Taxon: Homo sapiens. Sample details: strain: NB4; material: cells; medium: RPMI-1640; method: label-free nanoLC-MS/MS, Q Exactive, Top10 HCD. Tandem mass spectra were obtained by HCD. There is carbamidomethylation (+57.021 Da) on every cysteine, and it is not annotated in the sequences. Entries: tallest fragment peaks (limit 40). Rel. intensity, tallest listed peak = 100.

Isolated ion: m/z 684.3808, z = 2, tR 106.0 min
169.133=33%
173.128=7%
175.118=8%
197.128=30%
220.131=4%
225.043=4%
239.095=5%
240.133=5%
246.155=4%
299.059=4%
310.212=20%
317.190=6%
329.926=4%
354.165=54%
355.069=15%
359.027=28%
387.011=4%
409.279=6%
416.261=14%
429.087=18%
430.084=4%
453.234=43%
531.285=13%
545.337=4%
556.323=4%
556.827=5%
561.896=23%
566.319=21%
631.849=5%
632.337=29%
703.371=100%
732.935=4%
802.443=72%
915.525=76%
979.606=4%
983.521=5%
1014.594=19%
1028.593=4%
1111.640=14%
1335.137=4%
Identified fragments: 175.118 -> y_1 +R, 246.155 -> y_2 +A, 317.190 -> y_3 +A, 416.261 -> y_4 +V, 531.285 -> y_5 +D, 632.337 -> y_6 +T, 703.371 -> y_7 +A, 802.443 -> y_8 +V, 915.525 -> y_9 +L, 1028.593 -> y_10 +I, 453.234 -> b_4, 566.319 -> b_5 +L, 197.128 -> a_2
Call: [Gln->pyro-Glu]-QIDILVATDVAAR (firm)
Molecular formula: C60H102N16O20
Intensity explained: 58%
Bonds covered: 10 of 12
From protein: Probable ATP-dependent RNA helicase DDX27 (DDX27, Q96GQ7)
Organism: Homo sapiens
Stretches of unproven order: Q1-D3